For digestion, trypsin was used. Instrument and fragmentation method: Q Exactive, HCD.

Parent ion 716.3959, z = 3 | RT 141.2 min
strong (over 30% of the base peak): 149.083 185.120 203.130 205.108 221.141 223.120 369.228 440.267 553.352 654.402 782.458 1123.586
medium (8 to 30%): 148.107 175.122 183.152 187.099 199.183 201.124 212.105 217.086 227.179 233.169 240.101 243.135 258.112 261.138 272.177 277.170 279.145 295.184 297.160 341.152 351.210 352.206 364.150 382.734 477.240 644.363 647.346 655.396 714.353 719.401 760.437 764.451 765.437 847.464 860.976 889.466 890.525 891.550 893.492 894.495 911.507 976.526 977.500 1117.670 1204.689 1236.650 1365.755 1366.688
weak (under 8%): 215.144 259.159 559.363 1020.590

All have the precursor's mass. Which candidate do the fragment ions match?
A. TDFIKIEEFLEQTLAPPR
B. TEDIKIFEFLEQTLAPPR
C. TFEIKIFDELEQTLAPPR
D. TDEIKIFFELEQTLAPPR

Choice A (TDFIKIEEFLEQTLAPPR).

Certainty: confident
Annotated peaks: 175.122: y(1), 185.120: y(3) 2+, 217.086: b(2), 272.177: y(2), 352.206: y(3)-NH3, 364.150: b(3), 369.228: y(3), 382.734: y(7)-H2O 2+, 440.267: y(4), 477.240: b(4), 553.352: y(5), 644.363: y(16) 3+, 654.402: y(6), 764.451: y(7)-H2O, 765.437: y(7)-NH3, 782.458: y(7), 847.464: b(7), 893.492: y(8)-H2O, 894.495: y(8)-H2O M+1, 911.507: y(8), 976.526: b(8), 1123.586: b(9), 1236.650: b(10)